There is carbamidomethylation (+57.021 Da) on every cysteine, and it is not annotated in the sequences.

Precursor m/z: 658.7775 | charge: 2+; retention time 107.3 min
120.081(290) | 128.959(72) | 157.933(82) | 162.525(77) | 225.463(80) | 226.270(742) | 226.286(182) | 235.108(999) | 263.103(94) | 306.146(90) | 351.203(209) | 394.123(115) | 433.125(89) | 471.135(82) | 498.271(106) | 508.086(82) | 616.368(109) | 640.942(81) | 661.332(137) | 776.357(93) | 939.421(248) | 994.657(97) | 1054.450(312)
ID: DFDYDYFGFK - 0.99
Modified residues: none | Elemental formula: C65H77N11O19 | Mass error: +0.6 ppm | Matched intensity: 58% | Bonds covered: 6 of 9 | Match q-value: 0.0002
Ion assignments:
m/z 351.20: y3
m/z 498.27: y4
m/z 661.33: y5
m/z 776.36: y6
m/z 939.42: y7
m/z 1054.45: y8
m/z 263.10: b2
m/z 235.11: a2
m/z 394.12: int DYD
m/z 120.08: immonium F

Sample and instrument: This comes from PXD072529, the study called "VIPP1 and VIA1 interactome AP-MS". Species listed for the study: Synechocystis sp. PCC 6803 and Chlamydomonas reinhardtii. Recorded for this sample: extract: co-immunoprecipitation eluate, in-gel trypsin digest. Enzyme: trypsin. Fragmented using HCD.